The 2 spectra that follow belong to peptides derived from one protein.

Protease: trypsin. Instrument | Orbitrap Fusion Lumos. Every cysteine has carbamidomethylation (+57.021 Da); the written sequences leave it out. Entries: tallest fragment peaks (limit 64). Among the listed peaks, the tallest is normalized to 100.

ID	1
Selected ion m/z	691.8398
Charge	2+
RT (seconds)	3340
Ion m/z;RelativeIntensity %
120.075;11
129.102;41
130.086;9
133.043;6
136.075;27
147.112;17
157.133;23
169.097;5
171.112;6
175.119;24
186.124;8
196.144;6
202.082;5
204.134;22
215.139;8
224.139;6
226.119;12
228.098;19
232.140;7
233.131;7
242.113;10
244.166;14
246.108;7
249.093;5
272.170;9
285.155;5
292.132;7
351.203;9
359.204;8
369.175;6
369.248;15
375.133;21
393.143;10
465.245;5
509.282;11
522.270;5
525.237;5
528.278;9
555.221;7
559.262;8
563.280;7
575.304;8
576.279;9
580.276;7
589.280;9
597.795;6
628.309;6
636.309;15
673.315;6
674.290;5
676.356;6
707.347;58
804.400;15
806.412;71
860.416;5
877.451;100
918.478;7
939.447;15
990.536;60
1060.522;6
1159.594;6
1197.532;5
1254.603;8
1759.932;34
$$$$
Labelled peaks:
175.119,y1
272.170,y2
359.204,y3
522.270,y4
636.309,y5
707.347,y6
806.412,y7
877.451,y8
990.536,y9
246.108,b3
393.143,b4
228.098,b3-18
375.133,b4-18
171.112,AV internal
285.155,VAN internal
136.075,imm Y
Peptide: SGTM(ox)IAVANYSPR
Estimated probability: 99%
Also possible: none close

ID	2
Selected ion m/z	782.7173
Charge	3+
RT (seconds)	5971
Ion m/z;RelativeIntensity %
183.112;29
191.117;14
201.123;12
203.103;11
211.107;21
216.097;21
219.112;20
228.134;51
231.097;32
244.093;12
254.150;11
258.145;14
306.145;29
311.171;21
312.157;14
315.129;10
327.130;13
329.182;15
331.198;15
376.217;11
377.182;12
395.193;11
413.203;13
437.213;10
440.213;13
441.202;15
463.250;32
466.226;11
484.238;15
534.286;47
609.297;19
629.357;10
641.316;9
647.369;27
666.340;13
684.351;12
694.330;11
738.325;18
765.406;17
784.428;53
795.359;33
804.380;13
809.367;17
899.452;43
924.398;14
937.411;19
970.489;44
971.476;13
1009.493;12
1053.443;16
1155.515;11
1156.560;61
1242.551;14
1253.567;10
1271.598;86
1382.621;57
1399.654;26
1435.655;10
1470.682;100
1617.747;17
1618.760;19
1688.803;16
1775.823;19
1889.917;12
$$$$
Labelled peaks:
376.217,y3
463.250,y4
534.286,y5
647.369,y6
784.428,y7
899.452,y8
970.489,y9
1156.560,y10
1271.598,y11
1399.654,y12
1470.682,y13
1617.747,y14
1688.803,y15
1775.823,y16
1009.493,y18^2
228.134,b2
329.182,b3
258.145,y2-17
629.357,y6-18
1382.621,y12-17
211.107,b2-17
311.171,b3-18
312.157,b3-17
440.213,b4-18
441.202,b4-17
641.316,b6-17
183.112,LS-18 internal
201.123,LS internal
203.103,TE-28 internal
216.097,NT internal
231.097,TE internal
244.093,QD internal
306.145,SAF internal
315.129,AQD internal
377.182,SAFA internal
437.213,ADHL internal
1618.760,y14 isotope
Peptide: LNTELSAFAQDWADHLASTQK
Estimated probability: 99%
Also possible: none close
Further peaks fit a co-eluting peptide: AFVHWYVGEGM(ox)EEGEFSEAR (3+), giving b2 219.112, y5 609.297, y7 795.359, b6 804.380, y8 924.398, y9 1053.443

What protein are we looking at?
SCP domain-containing protein (g.37231, A0A1B6GU91, Cuerna arida).

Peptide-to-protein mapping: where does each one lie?
LNTELSAFAQDWADHLASTQK (208-228), SGTMIAVANYSPR (471-483).

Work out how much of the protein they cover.
Covered residues: 34/501 (7%).